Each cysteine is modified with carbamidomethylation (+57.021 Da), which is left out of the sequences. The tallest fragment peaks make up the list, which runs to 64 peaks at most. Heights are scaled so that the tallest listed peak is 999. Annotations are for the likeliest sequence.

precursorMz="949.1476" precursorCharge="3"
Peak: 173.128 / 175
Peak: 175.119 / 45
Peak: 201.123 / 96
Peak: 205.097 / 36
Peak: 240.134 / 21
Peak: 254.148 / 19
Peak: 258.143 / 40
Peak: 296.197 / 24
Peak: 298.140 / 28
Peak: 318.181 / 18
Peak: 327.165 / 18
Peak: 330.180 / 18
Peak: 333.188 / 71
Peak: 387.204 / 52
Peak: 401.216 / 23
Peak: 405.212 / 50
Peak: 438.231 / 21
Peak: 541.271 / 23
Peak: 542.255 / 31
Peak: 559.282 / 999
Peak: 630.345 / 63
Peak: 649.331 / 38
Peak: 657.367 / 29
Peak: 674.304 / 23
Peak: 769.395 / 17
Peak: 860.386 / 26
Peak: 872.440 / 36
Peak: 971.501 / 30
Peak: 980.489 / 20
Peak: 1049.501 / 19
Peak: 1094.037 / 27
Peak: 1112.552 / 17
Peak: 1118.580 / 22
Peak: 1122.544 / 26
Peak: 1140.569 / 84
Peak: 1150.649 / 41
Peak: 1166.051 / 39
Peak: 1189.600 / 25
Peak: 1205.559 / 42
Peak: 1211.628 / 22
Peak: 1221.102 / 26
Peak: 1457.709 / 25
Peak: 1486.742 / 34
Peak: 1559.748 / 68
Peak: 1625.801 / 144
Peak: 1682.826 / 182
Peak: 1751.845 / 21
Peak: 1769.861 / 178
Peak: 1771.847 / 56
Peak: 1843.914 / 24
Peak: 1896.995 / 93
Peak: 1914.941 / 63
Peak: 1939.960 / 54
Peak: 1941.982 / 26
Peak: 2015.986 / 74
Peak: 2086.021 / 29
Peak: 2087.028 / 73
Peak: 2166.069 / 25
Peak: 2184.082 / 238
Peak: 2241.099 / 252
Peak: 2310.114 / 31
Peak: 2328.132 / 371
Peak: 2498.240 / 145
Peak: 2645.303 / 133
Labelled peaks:
y1 +R: 175.119
y3 +AS: 333.188
y5 +PE: 559.282
y6 +D: 674.304
y7 +W: 860.386
y10 +PTF: 1205.559
y14: 1559.748
y16 +QR: 1843.914
y17 +A: 1914.941
y18 +T: 2015.986
y19 +A: 2087.028
y20 +P: 2184.082
y21 +G: 2241.099
y22 +S: 2328.132
y23++ +L: 1221.102
y24 +G: 2498.240
y25 +F: 2645.303
b2 +TV: 201.123
b4 +FG: 405.212
y5-H2O: 541.271
y5-NH3: 542.255
y20-H2O: 2166.069
y22-H2O: 2310.114
b3-H2O: 330.180
b4-H2O: 387.204
a2: 173.128
FG internal: 205.097
GLS-H2O internal: 240.134
GLS internal: 258.143
PEA internal: 298.140
FGL internal: 318.181
GPAT internal: 327.165
ID: TVFGLSGPATAQRPGLSPTFWDPEASR
Probability correct: 99%
Competing matches: -
PTMs: none; Elemental formula: C128H193N35O39; Theoretical neutral mass: 2844.4195 Da; Mass error: +0.5 ppm; Backbone bonds with an ion: 17 of 26; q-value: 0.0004; From protein: Arf-GAP with Rho-GAP domain, ANK repeat and PH domain-containing protein 3 (Arap3, A0A8C2MQB4); Protein positions: 99-125; Taxon: Cricetulus griseus; Measured neutral mass: 2844.421 Da

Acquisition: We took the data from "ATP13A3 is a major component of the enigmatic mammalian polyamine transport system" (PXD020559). The sample derives from Cricetulus griseus. Conditions of this sample: strain: CHO cells; material: cells; extract: membrane fraction. The proteins were cleaved with trypsin. Mass spectrometer used: Q Exactive HF. The software merged each recognised isotope cluster into one peak at charge 1.